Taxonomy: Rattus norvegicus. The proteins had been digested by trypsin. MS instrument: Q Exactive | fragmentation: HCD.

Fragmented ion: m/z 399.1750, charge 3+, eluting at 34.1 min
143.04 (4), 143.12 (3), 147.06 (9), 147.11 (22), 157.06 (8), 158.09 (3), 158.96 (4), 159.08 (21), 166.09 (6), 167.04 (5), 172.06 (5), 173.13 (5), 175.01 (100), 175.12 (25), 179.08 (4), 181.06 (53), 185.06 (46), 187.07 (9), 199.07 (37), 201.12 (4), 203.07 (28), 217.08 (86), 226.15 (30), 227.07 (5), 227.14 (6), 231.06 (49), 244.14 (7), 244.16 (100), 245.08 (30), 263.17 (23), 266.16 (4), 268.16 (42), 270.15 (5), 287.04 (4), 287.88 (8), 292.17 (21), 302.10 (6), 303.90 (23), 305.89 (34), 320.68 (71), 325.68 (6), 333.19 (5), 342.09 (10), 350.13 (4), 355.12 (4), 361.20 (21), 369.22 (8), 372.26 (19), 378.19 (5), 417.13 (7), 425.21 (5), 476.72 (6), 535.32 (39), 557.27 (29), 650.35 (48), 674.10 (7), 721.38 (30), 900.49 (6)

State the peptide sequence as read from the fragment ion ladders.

Given a precursor m/z of 399.1750 and a charge of 3+, the neutral mass equals 1194.503 Da.

We read the y series from the C-terminus, starting from water plus a proton (19.018):
y1 147.11: +128.09 = K
y2 244.16: +97.05 = P
y3 372.26: +128.10 = K
y4 535.32: +163.06 = Y
y5 650.35: +115.03 = D
y6 721.38: +71.03 = A
What remains between the final y ion and the whole peptide (MH+)? 474.13 = an unread stretch

That gives {474.13}ADYKPK; these steps do not settle the rest.

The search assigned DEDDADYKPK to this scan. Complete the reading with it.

Gap 474.13 -> DEDD (474.123)
Calculated mass 1194.504 Da; observed 1194.503 Da.

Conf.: 0.99
Assignments: y1 at 147.11, a2 at 217.08, y2-H2O at 226.15, b2-H2O at 227.07, y2-NH3 at 227.14, y2 at 244.16, b2 at 245.08, y4++ at 268.16, internal-DDA at 302.10, y5++ at 325.68, b3-H2O at 342.09, y6++ at 361.20, y3 at 372.26, y4 at 535.32, y5 at 650.35, y6 at 721.38